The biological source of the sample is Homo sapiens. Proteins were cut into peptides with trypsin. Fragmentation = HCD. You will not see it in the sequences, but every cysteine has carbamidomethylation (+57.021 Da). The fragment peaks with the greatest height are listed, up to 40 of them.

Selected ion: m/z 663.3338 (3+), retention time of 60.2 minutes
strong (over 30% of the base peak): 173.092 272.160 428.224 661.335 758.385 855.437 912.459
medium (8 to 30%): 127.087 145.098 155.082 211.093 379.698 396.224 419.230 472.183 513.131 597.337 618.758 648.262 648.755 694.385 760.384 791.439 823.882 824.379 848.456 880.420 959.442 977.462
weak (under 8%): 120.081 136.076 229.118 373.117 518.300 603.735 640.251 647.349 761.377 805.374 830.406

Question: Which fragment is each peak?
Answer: 661.335 -> y6, 758.385 -> y7 +P, 379.698 -> y7++, 855.437 -> y8 +P, 428.224 -> y8++, 912.459 -> y9 +G, 173.092 -> b2 +TA, 272.160 -> b3 +V, 419.230 -> b4 +F, 518.300 -> b5 +V, 647.349 -> b6 +E, 761.377 -> b8 +GG, 977.462 -> b10 +SE, 597.337 -> y6-CH4SO, 694.385 -> y7-CH4SO, 791.439 -> y8-CH4SO, 396.224 -> y8-CH4SO++, 155.082 -> b2-H2O, 830.406 -> b9-H2O, 959.442 -> b10-H2O, 145.098 -> a2, 229.118 -> VE internal, 120.081 -> Imm-F

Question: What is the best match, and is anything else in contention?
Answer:
1. TAVFVEGGSEVGPPPAQAM[Oxidation]K (confident)